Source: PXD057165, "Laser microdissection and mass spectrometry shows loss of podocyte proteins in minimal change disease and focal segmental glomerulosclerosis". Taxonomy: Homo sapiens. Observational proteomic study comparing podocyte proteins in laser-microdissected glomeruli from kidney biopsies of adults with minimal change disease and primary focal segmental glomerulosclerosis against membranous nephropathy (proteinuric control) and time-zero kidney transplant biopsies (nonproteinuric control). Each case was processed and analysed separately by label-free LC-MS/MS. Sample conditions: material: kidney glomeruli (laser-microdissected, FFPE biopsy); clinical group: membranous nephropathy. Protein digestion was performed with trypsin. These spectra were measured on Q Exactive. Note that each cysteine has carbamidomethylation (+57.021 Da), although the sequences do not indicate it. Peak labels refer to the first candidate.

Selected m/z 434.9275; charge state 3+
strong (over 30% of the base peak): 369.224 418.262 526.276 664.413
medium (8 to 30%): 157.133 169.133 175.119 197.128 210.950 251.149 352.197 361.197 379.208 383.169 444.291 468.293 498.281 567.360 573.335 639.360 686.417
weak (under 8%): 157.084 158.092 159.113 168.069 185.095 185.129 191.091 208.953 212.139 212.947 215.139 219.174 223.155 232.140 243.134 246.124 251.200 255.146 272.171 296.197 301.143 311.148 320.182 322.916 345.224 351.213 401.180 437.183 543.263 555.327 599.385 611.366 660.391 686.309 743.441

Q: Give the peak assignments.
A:
175.119	y1 +R
272.171	y2 +P
369.224	y3 +P
468.293	y4 +V
567.360	y5 +V
664.413	y6 +P
251.149	b2 +HL
379.208	b3 +Q
526.276	b4 +F
639.360	b5 +I
320.182	b5(2+)
158.092	y1-NH3
255.146	y2-NH3
352.197	y3-NH3
361.197	b3-H2O
223.155	a2
351.213	a3
498.281	a4
611.366	a5
169.133	internal-PV-CO
197.128	internal-PV
296.197	internal-PVV

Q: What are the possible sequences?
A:
  HLQFIPVVPPR, 99%

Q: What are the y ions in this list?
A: y1, y2, y3, y4, y5 and y6.